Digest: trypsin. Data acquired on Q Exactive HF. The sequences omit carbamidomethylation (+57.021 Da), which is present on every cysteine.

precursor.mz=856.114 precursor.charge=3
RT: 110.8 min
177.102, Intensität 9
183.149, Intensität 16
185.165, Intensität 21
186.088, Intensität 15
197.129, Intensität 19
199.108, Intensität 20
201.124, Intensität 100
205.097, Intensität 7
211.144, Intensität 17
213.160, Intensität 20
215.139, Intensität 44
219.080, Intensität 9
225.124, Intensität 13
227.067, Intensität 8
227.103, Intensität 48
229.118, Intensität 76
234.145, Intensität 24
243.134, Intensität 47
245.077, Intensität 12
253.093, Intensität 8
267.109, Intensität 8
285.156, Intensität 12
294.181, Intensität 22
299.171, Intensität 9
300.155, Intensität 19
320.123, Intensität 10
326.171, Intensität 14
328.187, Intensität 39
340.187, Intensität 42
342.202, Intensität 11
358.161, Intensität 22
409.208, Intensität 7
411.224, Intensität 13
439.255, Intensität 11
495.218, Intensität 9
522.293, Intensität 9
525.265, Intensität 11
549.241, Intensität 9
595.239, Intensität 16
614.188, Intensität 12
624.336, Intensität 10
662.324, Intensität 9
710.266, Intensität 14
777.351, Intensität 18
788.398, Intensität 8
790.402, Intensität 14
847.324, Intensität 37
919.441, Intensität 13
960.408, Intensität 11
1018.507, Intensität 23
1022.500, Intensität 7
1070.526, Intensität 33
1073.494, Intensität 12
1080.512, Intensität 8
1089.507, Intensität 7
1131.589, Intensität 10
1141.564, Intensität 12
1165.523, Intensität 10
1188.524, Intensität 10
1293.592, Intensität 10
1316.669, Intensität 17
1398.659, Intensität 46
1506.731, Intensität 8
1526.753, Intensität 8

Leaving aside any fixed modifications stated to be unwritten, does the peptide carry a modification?
None to report.

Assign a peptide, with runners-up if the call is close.
1. LPEIANVFGVKPLDLIHDMDDSK [near certain]

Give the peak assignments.
ion	m/z
a2	183.149
b2	211.144
y2	234.145
ANV internal	285.156
IAN internal	299.171
PLD internal	326.171
b3	340.187
LDL internal	342.202
PEIA internal	411.224
PLDL internal	439.255
PEIAN internal	525.265
y5	595.239
PEIANV internal	624.336
y6	710.266
y7	847.324
y8	960.408
y9	1073.494
y10	1188.524
y12	1398.659
y13	1526.753
Another precursor seems to contribute: DIVLELEDMGFDIEASHHEVAPGQHEIDFK (4+), giving b2 229.118, y2 294.181, b3 328.187, y3 409.208, y4 522.293, y6 788.398, y9 1070.526, y10 1141.564, y13 1506.731